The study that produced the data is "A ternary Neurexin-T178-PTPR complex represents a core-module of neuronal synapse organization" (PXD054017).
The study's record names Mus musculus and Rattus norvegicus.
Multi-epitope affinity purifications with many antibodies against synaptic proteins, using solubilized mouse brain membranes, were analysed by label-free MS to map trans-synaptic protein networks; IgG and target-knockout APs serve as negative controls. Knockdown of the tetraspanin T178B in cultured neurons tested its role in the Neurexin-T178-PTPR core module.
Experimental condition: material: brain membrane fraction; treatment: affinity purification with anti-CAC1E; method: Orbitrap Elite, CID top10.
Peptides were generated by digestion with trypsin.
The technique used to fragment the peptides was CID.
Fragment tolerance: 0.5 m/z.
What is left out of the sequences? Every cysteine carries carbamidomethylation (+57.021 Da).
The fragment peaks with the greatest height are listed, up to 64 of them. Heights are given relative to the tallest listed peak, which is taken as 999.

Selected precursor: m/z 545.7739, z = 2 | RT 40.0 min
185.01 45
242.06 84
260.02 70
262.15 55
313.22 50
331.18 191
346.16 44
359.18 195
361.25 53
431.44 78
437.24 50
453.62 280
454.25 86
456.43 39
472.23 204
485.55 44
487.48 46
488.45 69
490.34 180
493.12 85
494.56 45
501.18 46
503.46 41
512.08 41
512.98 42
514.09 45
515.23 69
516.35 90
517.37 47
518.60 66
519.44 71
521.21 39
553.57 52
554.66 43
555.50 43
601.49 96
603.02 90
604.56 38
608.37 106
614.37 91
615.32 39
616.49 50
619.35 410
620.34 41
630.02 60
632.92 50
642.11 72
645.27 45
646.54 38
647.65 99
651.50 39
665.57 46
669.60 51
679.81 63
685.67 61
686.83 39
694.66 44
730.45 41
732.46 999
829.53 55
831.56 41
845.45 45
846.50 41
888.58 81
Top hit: DSGVLEEVSR
ID confidence: 99%
Competing matches: none
Modifications: none | Chemical formula: C44H75N13O19 | Calculated mass: 1089.5302 Da | Precursor mass error: +2.8 ppm | Explained intensity: 48% | Observed mass: 1089.533 Da
Assigned peaks:
262.15 y2 +SR
361.25 y3 +V
490.34 y4 +E
619.35 y5 +E
732.46 y6 +L
831.56 y7 +V
888.58 y8 +G
359.18 b4
472.23 b5 +L
730.45 b7 +EE
829.53 b8 +V
185.01 b2-H2O
242.06 b3-H2O
454.25 b5-H2O
331.18 a4
620.34 y5 isotope